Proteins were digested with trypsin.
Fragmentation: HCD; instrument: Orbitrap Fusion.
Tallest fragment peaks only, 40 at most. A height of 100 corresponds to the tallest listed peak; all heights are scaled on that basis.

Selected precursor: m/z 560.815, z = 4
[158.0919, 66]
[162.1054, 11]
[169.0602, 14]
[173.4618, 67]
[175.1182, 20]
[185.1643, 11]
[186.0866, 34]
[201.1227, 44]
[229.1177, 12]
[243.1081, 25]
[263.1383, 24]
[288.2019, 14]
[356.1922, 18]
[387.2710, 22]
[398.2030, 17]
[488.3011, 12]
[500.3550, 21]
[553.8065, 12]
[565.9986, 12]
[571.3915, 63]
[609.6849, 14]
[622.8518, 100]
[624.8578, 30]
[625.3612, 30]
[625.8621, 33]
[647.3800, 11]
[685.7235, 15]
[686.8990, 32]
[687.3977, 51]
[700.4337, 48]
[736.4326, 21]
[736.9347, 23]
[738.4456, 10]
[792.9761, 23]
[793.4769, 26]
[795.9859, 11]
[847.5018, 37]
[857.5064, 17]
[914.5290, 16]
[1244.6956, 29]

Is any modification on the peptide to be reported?
No, there is none to report.

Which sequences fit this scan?
* NADLNQLVKPGDKFEALVLR (0.99)

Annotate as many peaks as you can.
* 158.0919 = a2
* 169.0602 = b2-NH3
* 175.1182 = y1
* 186.0866 = b2
* 201.1227 = internal DL-CO
* 229.1177 = internal DL
* 243.1081 = internal NQ
* 288.2019 = y2
* 356.1922 = internal LNQ
* 387.2710 = y3
* 398.2030 = internal KPGD
* 488.3011 = y8^2+
* 500.3550 = y4
* 571.3915 = y5
* 609.6849 = y16^3+
* 622.8518 = y11^2+
* 647.3800 = y17^3+
* 685.7235 = y18^3+
* 686.8990 = y12^2+
* 687.3977 = y12^2+ isotope
* 700.4337 = y6
* 736.4326 = y13^2+
* 736.9347 = y13^2+ isotope
* 792.9761 = y14^2+
* 793.4769 = y14^2+ isotope
* 847.5018 = y7
* 1244.6956 = y11